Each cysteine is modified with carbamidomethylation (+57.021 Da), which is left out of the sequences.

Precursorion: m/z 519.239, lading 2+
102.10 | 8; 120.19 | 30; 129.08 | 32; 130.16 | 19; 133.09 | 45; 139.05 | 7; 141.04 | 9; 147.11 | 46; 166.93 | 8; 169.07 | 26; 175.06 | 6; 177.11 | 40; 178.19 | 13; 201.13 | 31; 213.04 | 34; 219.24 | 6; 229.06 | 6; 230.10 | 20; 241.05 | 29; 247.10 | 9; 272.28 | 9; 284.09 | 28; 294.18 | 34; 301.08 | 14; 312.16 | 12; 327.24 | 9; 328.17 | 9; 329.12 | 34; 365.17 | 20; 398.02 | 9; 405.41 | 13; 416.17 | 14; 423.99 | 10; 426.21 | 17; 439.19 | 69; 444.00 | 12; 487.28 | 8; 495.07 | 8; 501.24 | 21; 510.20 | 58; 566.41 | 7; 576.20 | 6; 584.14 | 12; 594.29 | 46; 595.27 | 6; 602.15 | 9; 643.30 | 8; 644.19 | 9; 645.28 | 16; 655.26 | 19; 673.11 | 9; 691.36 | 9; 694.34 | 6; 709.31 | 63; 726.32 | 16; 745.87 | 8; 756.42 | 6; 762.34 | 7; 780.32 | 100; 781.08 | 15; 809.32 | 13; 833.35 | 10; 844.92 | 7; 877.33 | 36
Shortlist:
1. CPADGTAAFK [99%]
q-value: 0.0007 | Neutral mass: 1036.463 Da | Order not shown by the fragments: none
Fragment matches: 780.32: y8, 439.19: y9^2+, 709.31: y7, 510.20: parent-H2O^2+, 594.29: y6, 147.11: y1, 133.09: a1, 877.33: y9, 329.12: b3, 294.18: y2, 129.08: y1-H2O, 120.19: F immonium, 501.24: b5, 365.17: y3, 230.10: a2, 655.26: b7-H2O, 426.21: b4-H2O, 726.32: b8-H2O, 301.08: a3, 416.17: a4, 584.14: b6-H2O, 444.00: b4, 602.15: b6, 673.11: b7, 762.34: y8-H2O, 576.20: y6-H2O, 595.27: y6 13C

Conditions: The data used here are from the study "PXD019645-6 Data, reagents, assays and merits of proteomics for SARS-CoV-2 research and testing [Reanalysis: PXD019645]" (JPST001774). Digestion was done with trypsin. MS/MS acquired on Orbitrap Fusion Lumos. Fragment m/z values are accurate only to about 0.5.